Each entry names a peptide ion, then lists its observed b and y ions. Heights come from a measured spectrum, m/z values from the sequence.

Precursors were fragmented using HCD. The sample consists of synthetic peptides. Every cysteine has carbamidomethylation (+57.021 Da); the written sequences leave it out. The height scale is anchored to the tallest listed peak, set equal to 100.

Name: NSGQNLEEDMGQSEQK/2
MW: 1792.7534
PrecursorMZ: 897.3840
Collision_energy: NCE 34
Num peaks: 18
147.113 17 y1
202.082 44 b2
259.104 15 b3
275.171 25 y2
387.162 17 b4
404.214 11 y3
491.246 45 y4
501.205 11 b5
614.289 6 b6
619.305 11 y5
676.326 62 y6
807.367 52 y7
922.393 44 y8
1051.436 63 y9
1180.479 100 y10
1293.563 46 y11
1390.554 16 b13
1407.606 41 y12

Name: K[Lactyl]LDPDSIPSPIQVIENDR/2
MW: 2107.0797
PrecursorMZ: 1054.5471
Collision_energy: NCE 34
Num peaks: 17
175.119 14 y1
314.207 13 b2
404.189 4 y3
429.234 22 b3
533.231 3 y4
641.314 2 b5
646.315 5 y5
728.346 7 b6
745.384 5 y6
841.430 7 b7
873.442 5 y7
1083.579 8 y9
1170.611 4 y10
1267.664 100 y11
1380.748 3 y12
1467.780 6 y13
1679.860 9 y15

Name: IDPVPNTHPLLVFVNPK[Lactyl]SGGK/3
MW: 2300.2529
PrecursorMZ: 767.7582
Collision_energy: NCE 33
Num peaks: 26
147.113 5 y1
204.134 4 y2
229.118 25 b2
261.156 5 y3
323.182 6 y6(2+)
326.171 14 b3
348.188 21 y4
380.203 2 y7(2+)
425.239 4 b4
503.272 2 y9(2+)
548.304 3 y5
645.357 57 y6
759.400 34 y7
782.946 3 y14(2+)
858.468 19 y8
890.491 4 y16(2+)
939.018 100 y17(2+)
988.552 7 y18(2+)
1005.536 32 y9
1037.078 13 y19(2+)
1094.592 2 y20(2+)
1104.605 19 y10
1217.689 12 y11
1330.773 4 y12
1427.826 58 y13
1564.885 4 y14

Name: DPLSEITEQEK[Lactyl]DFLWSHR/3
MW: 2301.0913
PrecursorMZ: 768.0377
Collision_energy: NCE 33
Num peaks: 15
175.119 95 y1
213.087 36 b2
312.178 14 y2
326.171 25 b3
399.210 27 y3
542.246 10 b5
585.289 38 y4
698.373 24 y5
845.442 30 y6
960.469 100 y7
988.971 13 y15(2+)
1160.585 26 y8
1289.627 23 y9
1417.686 15 y10
1546.729 11 y11

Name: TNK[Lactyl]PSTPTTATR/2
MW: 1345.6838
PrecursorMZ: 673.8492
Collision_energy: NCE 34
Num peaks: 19
175.119 4 y1
216.098 6 b2
276.167 1 y2
323.680 1 y6(2+)
347.204 1 y3
416.214 25 b3
448.251 1 y4
466.246 3 y9(2+)
513.267 1 b4
536.269 1 b10(2+)
549.299 1 y5
566.304 6 y10(2+)
646.352 17 y6
701.346 1 b6
747.400 4 y7
798.399 1 b7
834.432 10 y8
931.484 100 y9
1131.600 6 y10

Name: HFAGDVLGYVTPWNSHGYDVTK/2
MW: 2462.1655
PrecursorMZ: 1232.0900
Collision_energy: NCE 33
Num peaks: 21
248.160 11 y2
285.135 100 b2
347.229 16 y3
356.172 22 b3
462.256 10 y4
528.220 54 b5
625.319 9 y5
627.289 44 b6
682.341 34 y6
740.373 32 b7
797.394 18 b8
819.400 24 y7
906.432 18 y8
960.457 34 b9
1020.474 16 y9
1059.526 21 b10
1160.573 21 b11
1303.607 65 y11
1404.654 25 y12
1503.723 12 y13
1836.891 14 y16

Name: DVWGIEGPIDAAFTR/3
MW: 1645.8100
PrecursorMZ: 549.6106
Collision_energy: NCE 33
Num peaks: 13
175.119 62 y1
215.103 45 b2
423.235 56 y3
445.740 14 y8(2+)
458.203 60 b4
494.272 71 y4
565.309 57 y5
680.336 100 y6
757.352 25 b7
793.420 20 y7
890.473 18 y8
947.495 41 y9
1076.537 22 y10

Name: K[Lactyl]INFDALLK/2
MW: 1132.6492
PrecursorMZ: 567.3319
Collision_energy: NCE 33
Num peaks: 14
147.113 17 y1
260.197 17 y2
314.207 14 b2
373.281 11 y3
428.250 6 b3
444.318 16 y4
559.345 12 y5
575.319 2 b4
690.346 3 b5
706.413 14 y6
761.383 5 b6
820.456 100 y7
874.467 1 b7
933.540 25 y8

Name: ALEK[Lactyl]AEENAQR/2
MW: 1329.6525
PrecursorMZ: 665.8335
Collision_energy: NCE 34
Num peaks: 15
175.119 27 y1
185.128 23 b2
303.178 10 y2
309.154 2 y5(2+)
314.171 4 b3
374.215 18 y3
488.258 16 y4
509.252 7 y8(2+)
514.287 5 b4
585.324 2 b5
617.300 25 y5
746.343 49 y6
817.380 100 y7
1017.496 37 y8
1146.539 32 y9

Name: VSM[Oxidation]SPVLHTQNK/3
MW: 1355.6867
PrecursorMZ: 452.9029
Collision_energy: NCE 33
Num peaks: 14
147.113 24 y1
187.108 36 b2
261.156 29 y2
314.164 19 y5(2+)
389.214 23 y3
468.767 82 y8(2+)
490.262 62 y4
512.283 45 y9(2+)
627.321 80 y5
629.316 15 y11(2+)
740.405 73 y6
839.473 17 y7
936.526 100 y8
1023.558 60 y9

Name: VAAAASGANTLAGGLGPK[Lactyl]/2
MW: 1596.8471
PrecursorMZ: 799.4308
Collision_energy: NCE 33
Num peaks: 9
242.150 100 b3
313.187 42 b4
384.224 38 b5
443.256 15 y9(2+)
528.278 44 b7
599.315 24 b8
600.335 26 y6
814.405 62 b10
927.489 29 b11

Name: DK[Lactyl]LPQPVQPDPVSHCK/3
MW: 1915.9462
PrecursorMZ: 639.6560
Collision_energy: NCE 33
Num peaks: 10
147.113 11 y1
316.150 100 b2
327.676 7 b5(2+)
376.203 4 b6(2+)
429.234 65 b3
526.287 2 b4
654.346 25 b5
737.383 6 b13(2+)
751.398 2 b6
850.467 5 b7